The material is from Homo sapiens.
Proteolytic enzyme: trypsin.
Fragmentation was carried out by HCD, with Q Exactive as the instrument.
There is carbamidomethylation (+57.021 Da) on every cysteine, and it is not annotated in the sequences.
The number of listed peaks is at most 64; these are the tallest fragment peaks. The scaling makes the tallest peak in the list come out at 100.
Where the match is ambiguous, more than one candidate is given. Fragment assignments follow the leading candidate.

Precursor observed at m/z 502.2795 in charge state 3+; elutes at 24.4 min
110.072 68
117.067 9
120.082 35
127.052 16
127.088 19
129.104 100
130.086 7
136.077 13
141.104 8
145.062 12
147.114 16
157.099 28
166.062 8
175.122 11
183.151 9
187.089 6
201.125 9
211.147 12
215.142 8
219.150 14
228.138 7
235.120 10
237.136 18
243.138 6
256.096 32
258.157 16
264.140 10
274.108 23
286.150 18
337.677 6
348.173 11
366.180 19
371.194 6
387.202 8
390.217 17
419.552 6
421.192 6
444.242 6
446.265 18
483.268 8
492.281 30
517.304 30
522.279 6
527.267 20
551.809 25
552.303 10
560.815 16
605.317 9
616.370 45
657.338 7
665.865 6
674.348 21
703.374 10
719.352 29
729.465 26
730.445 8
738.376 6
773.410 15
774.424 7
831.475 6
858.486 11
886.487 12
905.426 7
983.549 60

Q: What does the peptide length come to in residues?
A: It contains 13 residues.

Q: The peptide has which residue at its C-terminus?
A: Arginine, written R.

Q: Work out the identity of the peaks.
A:
175.122 y1 +R
390.217 y3 +TN
527.267 y4 +H
264.140 y4(2+)
674.348 y5 +F
337.677 y5(2+)
773.410 y6 +V
387.202 y6(2+)
886.487 y7 +L
983.549 y8 +P
492.281 y8(2+)
560.815 y9(2+) +H
157.099 b2 +GV
522.279 b5 +EVH
831.475 b8 +PLV
483.268 y8-H2O(2+)
551.809 y9-H2O(2+)
552.303 y9-NH3(2+)
665.865 y11-H2O(2+)
657.338 b12-NH3(2+)
129.104 a2
183.151 int. PL-CO
211.147 int. PL
235.120 int. HP
237.136 int. VH
366.180 int. EVH
110.072 Imm-H
120.082 Imm-F

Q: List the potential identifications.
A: GVEVHPLVFHTNR (99%)

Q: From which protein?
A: GTP-binding nuclear protein Ran (RAN, P62826), residues 44 to 56.

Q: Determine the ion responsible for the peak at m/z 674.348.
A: The peak at m/z 674.348 is y5: the last 5 residues (FHTNR), charge 1+.

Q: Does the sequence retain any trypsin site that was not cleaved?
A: Missed sites: 0.

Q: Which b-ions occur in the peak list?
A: b2, b5 and b8.